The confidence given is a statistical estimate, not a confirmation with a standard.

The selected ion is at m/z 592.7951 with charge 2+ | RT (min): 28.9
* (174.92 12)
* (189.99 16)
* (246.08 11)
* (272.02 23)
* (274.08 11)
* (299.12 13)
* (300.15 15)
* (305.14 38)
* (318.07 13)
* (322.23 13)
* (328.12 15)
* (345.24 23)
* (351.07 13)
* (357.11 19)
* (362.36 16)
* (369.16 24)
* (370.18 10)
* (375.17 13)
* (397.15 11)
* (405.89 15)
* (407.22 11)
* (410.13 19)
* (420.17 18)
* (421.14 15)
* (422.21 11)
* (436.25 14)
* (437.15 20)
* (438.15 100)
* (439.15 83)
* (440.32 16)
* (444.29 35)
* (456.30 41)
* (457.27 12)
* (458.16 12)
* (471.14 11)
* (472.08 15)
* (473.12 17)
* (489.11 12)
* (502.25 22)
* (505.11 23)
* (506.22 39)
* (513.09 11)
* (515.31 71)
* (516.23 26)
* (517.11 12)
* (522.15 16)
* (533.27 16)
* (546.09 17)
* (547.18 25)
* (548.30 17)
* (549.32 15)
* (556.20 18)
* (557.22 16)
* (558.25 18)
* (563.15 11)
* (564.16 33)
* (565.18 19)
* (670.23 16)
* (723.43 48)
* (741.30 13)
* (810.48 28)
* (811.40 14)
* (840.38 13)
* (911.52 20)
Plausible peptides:
1) (+27.99)-GGMTSHAAVVAR (0.85)
Modified residues: formylation on the N-terminus; Molecular formula: C48H81N17O16S; Precursor mass error: -1.0 ppm; Cleavages seen: 7 of 11; Protein: pyruvate, phosphate dikinase (TCDM_00696, V5BBD4); Protein positions: 478-489; Organism: Trypanosoma cruzi; Measured neutral mass: 1183.576 Da; Order taken from the database: G1-M3, H6-A7, V10-A11
Ions assigned: 246.08: a3+ or y2+; 274.08: b3+; 345.24: y3+; 357.11: b4-H2O+; 375.17: b4+; 405.89: y8++; 444.29: y4+; 456.30: y9++; 506.22: b11++; 515.31: y5+; 516.23: y5+ isotope; 670.23: b7+; 723.43: y7+; 741.30: b8+; 810.48: y8+; 811.40: y8+ isotope; 840.38: b9+; 911.52: y9+

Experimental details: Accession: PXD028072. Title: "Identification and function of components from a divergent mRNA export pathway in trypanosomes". This one is from Trypanosoma cruzi Dm28c. Conditions of this sample: strain: Dm28c; treatment: pull-down bait TceIF4AIII. Enzyme used for proteolysis: trypsin. Instrument for these spectra: LTQ Orbitrap XL ETD. Fragments were measured at unit resolution, so match them within 0.5 m/z.